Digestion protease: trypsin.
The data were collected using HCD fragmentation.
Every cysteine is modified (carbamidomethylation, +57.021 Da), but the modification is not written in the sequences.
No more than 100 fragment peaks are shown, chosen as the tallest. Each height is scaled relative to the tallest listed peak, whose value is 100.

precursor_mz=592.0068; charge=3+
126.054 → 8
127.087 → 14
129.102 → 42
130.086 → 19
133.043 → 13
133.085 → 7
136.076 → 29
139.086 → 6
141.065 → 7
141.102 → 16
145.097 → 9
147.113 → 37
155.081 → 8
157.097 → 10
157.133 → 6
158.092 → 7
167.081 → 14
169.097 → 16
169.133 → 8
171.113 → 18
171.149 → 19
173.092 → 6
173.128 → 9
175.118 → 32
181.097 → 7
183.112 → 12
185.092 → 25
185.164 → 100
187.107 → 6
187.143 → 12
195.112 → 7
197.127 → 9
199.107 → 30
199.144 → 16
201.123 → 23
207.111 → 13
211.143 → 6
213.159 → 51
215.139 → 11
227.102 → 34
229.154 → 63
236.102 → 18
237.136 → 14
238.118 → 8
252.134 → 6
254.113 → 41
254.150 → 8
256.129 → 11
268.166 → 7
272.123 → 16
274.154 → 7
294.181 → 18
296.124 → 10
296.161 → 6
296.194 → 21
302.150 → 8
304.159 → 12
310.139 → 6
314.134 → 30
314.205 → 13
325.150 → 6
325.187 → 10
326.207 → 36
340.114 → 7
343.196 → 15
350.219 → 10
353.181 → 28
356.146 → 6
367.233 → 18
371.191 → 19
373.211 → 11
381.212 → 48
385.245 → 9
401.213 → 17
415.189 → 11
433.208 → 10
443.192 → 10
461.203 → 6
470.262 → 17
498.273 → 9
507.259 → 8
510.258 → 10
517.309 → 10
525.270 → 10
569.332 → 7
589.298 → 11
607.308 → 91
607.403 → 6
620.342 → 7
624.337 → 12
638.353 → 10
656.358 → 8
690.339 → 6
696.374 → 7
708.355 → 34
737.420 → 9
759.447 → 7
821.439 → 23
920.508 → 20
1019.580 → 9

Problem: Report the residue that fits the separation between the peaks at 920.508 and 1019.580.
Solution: The spacing comes out at 99.072. That corresponds to valine (V), residue mass 99.068.

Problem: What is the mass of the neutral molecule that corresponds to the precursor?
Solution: Result 1772.999 Da; calc: (m/z − 1.00728) × 3.

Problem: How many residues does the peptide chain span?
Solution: Peptide length = 17 residues.

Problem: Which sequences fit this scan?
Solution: IVTAPSSVVVLTPESFK (secure, 99%)

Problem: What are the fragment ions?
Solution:
ion	m/z
y(1)-18	129.102
y(1)-17	130.086
y(1)	147.113
a(2)	185.164
b(2)	213.159
int. APS-18	238.118
int. PSS-18	254.113
int. APS	256.129
int. PSS	272.123
y(2)	294.181
int. PES-18	296.124
b(3)-18	296.194
y(5)^2+	304.159
int. PES	314.134
b(3)	314.205
b(4)-18	367.233
int. PSSV	371.191
y(3)	381.212
b(4)	385.245
int. PESF	461.203
int. PSSVV	470.262
y(4)	510.258
b(6)	569.332
y(5)-18	589.298
y(5)	607.308
b(7)-18	638.353
b(7)	656.358
y(6)-18	690.339
y(6)	708.355
b(8)-18	737.420
y(7)	821.439
y(8)	920.508
y(9)	1019.580